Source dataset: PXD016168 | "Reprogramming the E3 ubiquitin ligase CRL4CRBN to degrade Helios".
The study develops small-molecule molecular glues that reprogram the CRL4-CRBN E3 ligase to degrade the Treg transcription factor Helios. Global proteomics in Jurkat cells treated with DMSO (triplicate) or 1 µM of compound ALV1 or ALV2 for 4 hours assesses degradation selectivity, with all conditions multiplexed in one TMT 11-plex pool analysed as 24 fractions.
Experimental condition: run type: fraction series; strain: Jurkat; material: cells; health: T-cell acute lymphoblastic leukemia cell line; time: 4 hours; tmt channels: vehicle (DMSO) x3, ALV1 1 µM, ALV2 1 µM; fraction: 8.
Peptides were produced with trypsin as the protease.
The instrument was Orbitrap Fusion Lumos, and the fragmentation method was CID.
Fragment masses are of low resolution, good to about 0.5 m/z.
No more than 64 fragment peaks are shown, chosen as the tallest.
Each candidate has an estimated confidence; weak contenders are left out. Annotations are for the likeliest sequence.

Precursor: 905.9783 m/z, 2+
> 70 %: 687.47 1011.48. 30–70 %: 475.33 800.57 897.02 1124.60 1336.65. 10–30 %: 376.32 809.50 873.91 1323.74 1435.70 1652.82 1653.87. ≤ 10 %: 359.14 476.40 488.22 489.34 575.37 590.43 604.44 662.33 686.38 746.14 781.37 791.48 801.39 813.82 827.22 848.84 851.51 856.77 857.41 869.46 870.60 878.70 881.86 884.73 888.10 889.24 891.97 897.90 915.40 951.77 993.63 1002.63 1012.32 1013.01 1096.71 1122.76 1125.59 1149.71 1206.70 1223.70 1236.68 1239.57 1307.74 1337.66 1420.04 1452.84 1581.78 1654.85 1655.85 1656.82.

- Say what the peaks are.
  - y1 +K(tmt), 376.32
- y2 +V, 475.33
- y3 +D, 590.43
- y4 +P, 687.47
- y5 +I, 800.57
- y7 +SD, 1002.63
- y8 +F, 1149.71
- y9 +S, 1236.68
- y10 +S, 1323.74
- y11 +E, 1452.84
- b2 +(tmt)-EE, 488.22
- b3 +S, 575.37
- b4 +S, 662.33
- b5 +F, 809.50
- b7 +SD, 1011.48
- b8 +I, 1124.60
- b10 +PD, 1336.65
- b11 +V, 1435.70
- b5-H2O, 791.48
- b7-H2O, 993.63
- a5, 781.37
- prec-H2O^2+, 897.02
- y2 isotope, 476.40
- b2 isotope, 489.34
- y5 isotope, 801.39
- b7 isotope, 1012.32
- b8 isotope, 1125.59
- b10 isotope, 1337.66

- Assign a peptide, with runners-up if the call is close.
  (tmt)-EESSFSDIPDVK(tmt)
Chance of being right: 0.99